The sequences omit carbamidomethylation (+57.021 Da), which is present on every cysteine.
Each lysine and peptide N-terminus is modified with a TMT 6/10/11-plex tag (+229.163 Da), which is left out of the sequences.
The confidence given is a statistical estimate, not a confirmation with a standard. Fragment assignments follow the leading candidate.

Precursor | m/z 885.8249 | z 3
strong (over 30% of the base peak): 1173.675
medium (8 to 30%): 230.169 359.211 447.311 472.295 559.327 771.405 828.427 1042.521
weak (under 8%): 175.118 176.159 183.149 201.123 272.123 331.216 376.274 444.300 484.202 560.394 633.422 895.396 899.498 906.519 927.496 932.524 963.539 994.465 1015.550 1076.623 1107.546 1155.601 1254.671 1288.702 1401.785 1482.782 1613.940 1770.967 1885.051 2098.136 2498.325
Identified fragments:
y1: 175.118
internal-IS: 201.123
intact tag: 230.169
internal-DGV: 272.123
a1: 331.216
b1: 359.211
a2: 444.300
b2: 472.295
internal-PDGVD: 484.202
b3: 559.327
y3: 633.422
b5: 771.405
b6: 828.427
a7: 899.498
y6: 906.519
b7: 927.496
y7: 963.539
b8: 1042.521
y8: 1076.623
b9: 1155.601
y9: 1173.675
b10: 1254.671
y10: 1288.702
y11: 1401.785
b12: 1482.782
y13: 1613.940
y16: 1885.051
Candidate peptides:
1. EISPDGVDLVLDPLGGSETKR (99%)
Mods: only the fixed ones
Elemental formula: C110[13C]8H197N27[15N]2O39
Calculated monoisotopic mass: 2654.4533 Da
Error: -0.1 ppm
Bonds covered: 16 of 20
From protein: Enoyl reductase (ER) domain-containing protein (NEMVEDRAFT_v1g86996, A7RMP3)
Position in protein: 240-260
Order not shown by the fragments: P4-D5, G16-E18, T19-K20

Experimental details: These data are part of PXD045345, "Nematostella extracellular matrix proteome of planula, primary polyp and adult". The biological material was derived from Nematostella vectensis. Experimental condition: material: decellularized mesoglea (extracellular matrix). Protease for the digest: trypsin. What were the spectra measured on? Q Exactive.